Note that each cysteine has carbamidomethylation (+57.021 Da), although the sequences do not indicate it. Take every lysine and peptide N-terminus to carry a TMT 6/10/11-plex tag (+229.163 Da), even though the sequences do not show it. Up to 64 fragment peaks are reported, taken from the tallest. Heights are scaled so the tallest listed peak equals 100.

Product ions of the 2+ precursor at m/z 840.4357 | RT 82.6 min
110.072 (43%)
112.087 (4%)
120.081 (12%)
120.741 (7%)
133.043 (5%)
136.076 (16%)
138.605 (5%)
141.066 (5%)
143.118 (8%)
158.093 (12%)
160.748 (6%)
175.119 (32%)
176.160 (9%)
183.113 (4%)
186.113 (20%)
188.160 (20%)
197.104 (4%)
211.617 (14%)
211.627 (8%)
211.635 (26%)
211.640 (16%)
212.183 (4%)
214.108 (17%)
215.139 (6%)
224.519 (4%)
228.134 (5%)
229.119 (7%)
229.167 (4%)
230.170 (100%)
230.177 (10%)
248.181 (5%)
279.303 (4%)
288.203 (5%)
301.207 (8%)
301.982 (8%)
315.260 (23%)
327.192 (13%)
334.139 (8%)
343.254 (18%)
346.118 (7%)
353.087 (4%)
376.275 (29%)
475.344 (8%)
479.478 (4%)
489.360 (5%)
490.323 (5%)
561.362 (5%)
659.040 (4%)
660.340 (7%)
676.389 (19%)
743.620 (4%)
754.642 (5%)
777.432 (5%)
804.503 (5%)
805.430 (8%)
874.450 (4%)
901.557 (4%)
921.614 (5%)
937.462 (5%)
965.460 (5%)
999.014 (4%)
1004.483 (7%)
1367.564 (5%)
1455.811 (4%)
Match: IFADECANILER
Estimated confidence: 0.99
Modified residues: only the fixed ones
Theoretical neutral mass: 1678.8551 Da
Share of listed intensity explained: 40%
Bonds covered: 7 of 11
Species: Drosophila melanogaster
Residues whose order the peaks leave open: A7-E11
Peaks accounted for:
y1	175.119
y8	1004.483
b1	343.254
b2	490.323
b3	561.362
b4	676.389
b5	805.430
b6	965.460
y1-NH3	158.093
a1	315.260
a5	777.432
a6	937.462
int. FAD	334.139
int. CAN	346.118
Imm-R-NH3	112.087
Imm-F	120.081
Imm-C(cam)	133.043
whole tag	230.170

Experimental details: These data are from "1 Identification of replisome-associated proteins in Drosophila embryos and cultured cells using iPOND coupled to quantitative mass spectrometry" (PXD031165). In terms of species, the sample is from Drosophila melanogaster. Sample conditions: material: whole embryos; time: 3-5 h after egg laying (post-MZT); extract: iPOND streptavidin pull-down of EdU-labelled nascent chromatin; multiplexed conditions: EdU pulse and thymidine chase replicates. Protease used: trypsin. Tandem mass spectra were obtained by HCD.